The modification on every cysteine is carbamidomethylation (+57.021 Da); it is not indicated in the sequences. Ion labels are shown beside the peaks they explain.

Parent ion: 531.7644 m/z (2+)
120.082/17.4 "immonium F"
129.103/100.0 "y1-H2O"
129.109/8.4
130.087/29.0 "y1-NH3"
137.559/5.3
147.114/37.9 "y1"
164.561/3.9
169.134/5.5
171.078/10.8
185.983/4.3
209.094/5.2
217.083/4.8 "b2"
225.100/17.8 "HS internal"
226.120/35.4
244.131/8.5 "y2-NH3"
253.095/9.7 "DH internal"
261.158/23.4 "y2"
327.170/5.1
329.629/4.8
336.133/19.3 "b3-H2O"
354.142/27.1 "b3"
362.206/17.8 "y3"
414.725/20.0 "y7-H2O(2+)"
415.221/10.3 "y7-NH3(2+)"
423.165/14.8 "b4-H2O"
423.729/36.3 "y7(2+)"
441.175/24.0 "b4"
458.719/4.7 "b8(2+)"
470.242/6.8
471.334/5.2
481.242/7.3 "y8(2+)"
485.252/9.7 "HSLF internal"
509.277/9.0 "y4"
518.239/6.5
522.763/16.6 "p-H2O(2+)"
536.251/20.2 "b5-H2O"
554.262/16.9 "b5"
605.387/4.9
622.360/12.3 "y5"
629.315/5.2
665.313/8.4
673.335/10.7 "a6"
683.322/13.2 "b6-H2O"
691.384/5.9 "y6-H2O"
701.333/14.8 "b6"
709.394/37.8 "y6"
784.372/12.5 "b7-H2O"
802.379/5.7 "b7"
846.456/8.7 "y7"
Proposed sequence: TDHSLFTNK (confidence 99%)
Mods: none; Molecular formula: C46H71N13O16; Theoretical neutral mass: 1061.5142 Da; Bond coverage: 8 of 8; Precursor neutral mass: 1061.514 Da; Peptide ends: one end was not made by the enzyme; Residues the ladder does not order: none

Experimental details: Protease for the digest: trypsin. Mass spectrometer: Orbitrap Exploris 480. Fragmentation method: HCD.